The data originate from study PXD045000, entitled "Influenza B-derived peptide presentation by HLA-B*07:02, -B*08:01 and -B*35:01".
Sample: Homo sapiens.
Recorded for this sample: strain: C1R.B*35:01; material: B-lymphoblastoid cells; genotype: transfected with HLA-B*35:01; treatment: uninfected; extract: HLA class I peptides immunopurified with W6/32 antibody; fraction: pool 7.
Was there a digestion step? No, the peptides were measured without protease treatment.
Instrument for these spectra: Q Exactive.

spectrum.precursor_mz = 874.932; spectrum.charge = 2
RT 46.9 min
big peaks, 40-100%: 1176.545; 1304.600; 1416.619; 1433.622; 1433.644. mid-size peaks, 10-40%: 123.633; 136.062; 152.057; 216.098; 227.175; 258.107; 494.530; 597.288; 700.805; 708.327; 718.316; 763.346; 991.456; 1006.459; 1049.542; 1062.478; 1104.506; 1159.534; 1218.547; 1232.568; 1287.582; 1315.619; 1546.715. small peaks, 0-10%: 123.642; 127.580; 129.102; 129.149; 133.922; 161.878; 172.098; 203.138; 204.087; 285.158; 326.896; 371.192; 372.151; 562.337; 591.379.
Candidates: {"SQNNYRIDANQELLA": 0.99}
Mods: none
Chemical formula: C73H117N23O27
Calculated monoisotopic mass: 1747.8489 Da
Matched intensity: 57%
Bonds covered: 8 of 14
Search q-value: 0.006
Measured neutral mass: 1747.849 Da
Residues the ladder does not order: S1-Q2, N3-R6, I7-D8, L14-A15
Peak assignments:
* 203.138 = y_2
* 216.098 = b_2
* 227.175 = LL internal
* 258.107 = QE internal
* 371.192 = QEL internal
* 372.151 = NQE internal
* 708.327 = b_12-H2O 2+
* 763.346 = b_6
* 991.456 = b_8
* 1062.478 = b_9
* 1159.534 = b_10-NH3
* 1176.545 = b_10
* 1287.582 = b_11-NH3
* 1304.600 = b_11
* 1416.619 = b_12-NH3
* 1433.644 = b_12
* 1546.715 = b_13